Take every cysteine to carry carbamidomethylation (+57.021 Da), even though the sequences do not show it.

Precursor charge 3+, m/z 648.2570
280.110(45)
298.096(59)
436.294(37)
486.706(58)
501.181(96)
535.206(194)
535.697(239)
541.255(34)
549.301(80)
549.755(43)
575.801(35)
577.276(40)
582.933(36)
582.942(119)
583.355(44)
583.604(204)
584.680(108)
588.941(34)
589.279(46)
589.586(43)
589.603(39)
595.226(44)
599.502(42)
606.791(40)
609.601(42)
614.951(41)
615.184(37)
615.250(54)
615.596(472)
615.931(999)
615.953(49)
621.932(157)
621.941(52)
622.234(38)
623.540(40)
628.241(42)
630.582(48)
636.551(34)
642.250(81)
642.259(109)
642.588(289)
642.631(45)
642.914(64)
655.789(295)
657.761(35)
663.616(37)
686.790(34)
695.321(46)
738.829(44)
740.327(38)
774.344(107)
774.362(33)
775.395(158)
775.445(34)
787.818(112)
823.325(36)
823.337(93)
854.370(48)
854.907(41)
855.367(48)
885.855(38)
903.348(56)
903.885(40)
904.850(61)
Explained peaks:
y5: 549.30
y7: 775.40
y9++: 549.76
y11++: 655.79
y13++: 787.82
y14++: 823.34
y15++: 903.35
b2: 298.10
b8++: 501.18
b9++: 584.68
y11-H3PO4++: 606.79
y13-H3PO4++: 738.83
y14-H3PO4++: 774.34
y15-H3PO4++: 854.37
b5-H3PO4: 535.21
b5-H2O: 615.18
b9-H3PO4++: 535.70
parent-H3PO4+++: 615.60
parent-H2O+++: 642.25
parent-NH3+++: 642.59
parent-H3PO4+++ isotope: 615.93
Interpretation: HCAPS[+79.9663]PDRS[+79.9663]PELSSSR
How sure: 99%
Modifications: phosphorylation on S5 and phosphorylation on S9
Backbone bonds with an ion: 8 of 15
Protein match: RNA-binding protein 15 (RBM15, Q96T37)
Protein positions: 666-681
Protein's organism: Homo sapiens
Residues the ladder does not order: P4-S5, P6-D7, P10-E11, L12-R16

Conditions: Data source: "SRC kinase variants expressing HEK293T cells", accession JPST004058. The material is from Homo sapiens. Conditions of this sample: strain: HEK293T; material: cell lysate; extract: TiO2 phosphopeptide enrichment. The enzyme used for digestion was trypsin.